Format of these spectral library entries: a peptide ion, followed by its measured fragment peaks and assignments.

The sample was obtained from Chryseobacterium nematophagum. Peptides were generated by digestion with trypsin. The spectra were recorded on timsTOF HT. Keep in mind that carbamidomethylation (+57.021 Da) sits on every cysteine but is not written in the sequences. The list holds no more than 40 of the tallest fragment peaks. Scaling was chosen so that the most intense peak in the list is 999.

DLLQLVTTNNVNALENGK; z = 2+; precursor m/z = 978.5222
201.119 90
342.202 173 b3
359.230 80
383.230 93
447.218 178 y4
470.257 401 b4
470.267 370
555.351 201 a5
560.309 199 y5
569.327 221
583.346 982 b5
631.338 84 y6
631.354 160
638.388 122
654.417 139 a6
682.417 921 b6
745.384 593 y7
783.466 230 b7
798.919 125 y15-H2O++
864.468 90 y16++
866.492 254 b8-H2O
885.482 88
958.490 146 y9
980.992 106
990.980 90
1072.535 383 y10
1155.555 143 y11-H2O
1173.582 359 y11
1173.593 161
1274.630 999 y12
1274.657 126
1373.709 477 y13
1375.690 98
1486.789 83 y14
1614.854 394 y15
1920.042 179
1938.014 251
1940.065 112
1955.040 196
1958.973 116
Confidence: near certain

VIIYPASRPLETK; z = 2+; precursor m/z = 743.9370
213.159 15 b2
326.244 87 b3
376.223 13
461.315 26 a4
489.311 30 b4
587.342 24 y5
751.412 32
830.469 16 y7
830.478 20
870.469 29
901.510 54 y8
914.476 16
980.555 26 b9-NH3
981.535 27 y9-NH3
998.564 999 y9
1033.527 14
1144.599 16 y10-NH3
1144.620 22
1161.630 374 y10
1239.711 45 b11
1274.711 272 y11
1387.798 54 y12
1486.868 525 precursor
Confidence: near certain

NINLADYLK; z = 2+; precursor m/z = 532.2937
228.134 62 b2
251.103 43
322.186 193
342.179 72 b3
346.173 39
397.175 38
414.199 114 internal NLAD
422.206 34
423.259 69 y3
423.270 61
479.741 34
480.274 35
503.266 33
520.277 37 y4-H2O
537.280 236
549.269 66
560.233 41
577.265 77
609.316 165
609.325 280 y5
619.303 56
627.307 34
637.333 54
707.362 39
722.411 273 y6
722.430 43
724.357 93
746.420 36
818.421 237
836.450 999 y7
847.398 36
847.425 58
861.421 60
861.429 57
869.469 34
914.496 49
940.449 47
958.470 178
959.518 290
960.542 65
Confidence: near certain

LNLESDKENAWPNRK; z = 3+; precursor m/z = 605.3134
386.212 117 y6++
417.256 90 y3
514.285 90
514.309 769 y4
515.320 170
519.597 89
523.732 102
567.951 110
599.643 126 precursor-NH3+++
602.047 92
629.320 206 y10++
654.300 90 b6-H2O
672.842 287 y11++
673.831 214
699.380 307
700.398 194 y5
745.360 113
778.347 95
793.899 361 y13++
794.412 116
794.906 407
827.366 125
842.409 133 y14-NH3++
885.462 181 y7
1114.547 135 b10
1308.556 136
1327.664 199 y11-NH3
1344.675 497 y11
1455.702 206 y12-H2O
1473.709 999 y12
1551.776 128
1562.730 119
1595.800 100
1597.792 99
1666.827 112
1700.830 398 y14
1700.859 335
1711.797 118
1812.832 718
1813.929 845 precursor
Confidence: near certain